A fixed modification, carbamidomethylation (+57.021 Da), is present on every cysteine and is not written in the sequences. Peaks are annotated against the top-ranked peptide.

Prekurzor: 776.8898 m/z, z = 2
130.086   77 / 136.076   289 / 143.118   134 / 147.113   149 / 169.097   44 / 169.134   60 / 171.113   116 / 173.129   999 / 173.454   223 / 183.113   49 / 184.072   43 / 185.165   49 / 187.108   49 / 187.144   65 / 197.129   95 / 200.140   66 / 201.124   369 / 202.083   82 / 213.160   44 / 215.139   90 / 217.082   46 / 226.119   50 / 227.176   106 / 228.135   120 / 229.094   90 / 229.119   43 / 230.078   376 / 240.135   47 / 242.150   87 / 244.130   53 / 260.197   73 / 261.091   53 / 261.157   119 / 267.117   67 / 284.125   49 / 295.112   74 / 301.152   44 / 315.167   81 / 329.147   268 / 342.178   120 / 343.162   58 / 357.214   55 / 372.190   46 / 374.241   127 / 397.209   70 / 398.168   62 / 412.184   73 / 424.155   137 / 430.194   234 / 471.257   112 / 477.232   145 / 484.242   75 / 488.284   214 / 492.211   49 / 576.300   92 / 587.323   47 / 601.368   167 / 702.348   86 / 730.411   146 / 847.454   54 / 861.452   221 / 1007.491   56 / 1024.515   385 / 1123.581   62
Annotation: y1 +K 147.113 | y2 +L 260.197 | y3 +N 374.241 | y4 +N 488.284 | y5 +I 601.368 | y6 +E 730.411 | y7 +M 861.452 | y8 +Y 1024.515 | y9 +V 1123.581 | b2 +SI 201.124 | b3 +N 315.167 | b4 +D 430.194 | y1-NH3 130.086 | y3-NH3 357.214 | y4-NH3 471.257 | y8-NH3 1007.491 | b2-H2O 183.113 | b4-H2O 412.184 | a2 173.129 | int. IN-CO 200.140 | int. ND-CO 202.083 | int. IN 228.135 | int. NN 229.094 | int. ND 230.078 | int. ME 261.091 | int. YM-CO 267.117 | int. YM 295.112 | int. NDV 329.147 | int. INN 342.178 | int. IND 343.162 | int. YME 424.155 | int. NDVY 492.211 | Imm-Y 136.076
Rank 1: SINDVYMEINNLK
Est. probability: 99%
Theoretical neutral mass: 1551.7603 Da
Intensity explained: 70%
Backbone bonds with an ion: 11 of 12
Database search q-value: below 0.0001
Protein match: tRNA uridine 5-carboxymethylaminomethyl modification enzyme MnmG 1 (mnmG1, Q8RHA1)
Residues: 476-488
Species: Fusobacterium nucleatum
Precursor neutral mass: 1551.765 Da
Order taken from the database: S1-I2

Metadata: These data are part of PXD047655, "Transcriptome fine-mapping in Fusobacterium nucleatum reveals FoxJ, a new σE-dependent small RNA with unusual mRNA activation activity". The analysed material came from Fusobacterium nucleatum subsp. nucleatum ATCC 23726. Sample conditions: strain: ATCC 23726; material: cells; genome: NZ_CP028109.1. Enzymatic digestion was performed using trypsin. Acquisition details: instrument Orbitrap Fusion, fragmentation HCD.